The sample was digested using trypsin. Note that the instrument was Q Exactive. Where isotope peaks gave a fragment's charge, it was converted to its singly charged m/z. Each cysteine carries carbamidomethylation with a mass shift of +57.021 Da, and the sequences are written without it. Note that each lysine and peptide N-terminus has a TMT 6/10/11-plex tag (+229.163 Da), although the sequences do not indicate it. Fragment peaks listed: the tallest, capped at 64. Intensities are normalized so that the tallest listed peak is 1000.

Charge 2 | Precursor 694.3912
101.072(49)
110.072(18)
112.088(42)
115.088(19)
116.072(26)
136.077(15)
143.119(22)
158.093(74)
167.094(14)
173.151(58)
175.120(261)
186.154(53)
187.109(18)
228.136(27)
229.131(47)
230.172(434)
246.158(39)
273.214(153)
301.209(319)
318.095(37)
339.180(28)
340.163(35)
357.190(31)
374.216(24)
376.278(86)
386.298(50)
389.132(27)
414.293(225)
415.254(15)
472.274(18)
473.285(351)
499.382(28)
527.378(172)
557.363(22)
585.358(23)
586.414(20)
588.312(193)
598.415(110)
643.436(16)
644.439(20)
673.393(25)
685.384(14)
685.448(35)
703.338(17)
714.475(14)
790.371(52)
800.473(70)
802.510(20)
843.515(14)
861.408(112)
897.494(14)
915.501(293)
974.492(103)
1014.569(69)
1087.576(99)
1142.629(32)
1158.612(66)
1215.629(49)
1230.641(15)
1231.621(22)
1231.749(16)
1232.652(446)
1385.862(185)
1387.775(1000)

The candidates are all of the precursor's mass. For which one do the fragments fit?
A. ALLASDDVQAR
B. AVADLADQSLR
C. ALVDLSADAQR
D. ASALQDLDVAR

Answer: A, ALLASDDVQAR. Count the b and y ions that match: 19 for A, 3 for B, 7 for C and 5 for D.

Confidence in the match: near certain
Assigned peaks: 175.120 is y1; 246.158 is y2; 374.216 is y3; 473.285 is y4; 588.312 is y5; 703.338 is y6; 790.371 is y7; 861.408 is y8; 974.492 is y9; 1087.576 is y10; 301.209 is b1; 414.293 is b2; 527.378 is b3; 598.415 is b4; 685.448 is b5; 800.473 is b6; 915.501 is b7; 1014.569 is b8; 1142.629 is b9; 158.093 is y1-NH3; 229.131 is y2-NH3; 357.190 is y3-NH3; 897.494 is b7-H2O; 273.214 is a1; 386.298 is a2; 499.382 is a3; 685.384 is parent-H2O++; 1387.775 is parent; 228.136 is int. VQ; 318.095 is int. SDD; 389.132 is int. ASDD; 101.072 is immonium Q; 112.088 is immonium R-NH3; 230.172 is tag ion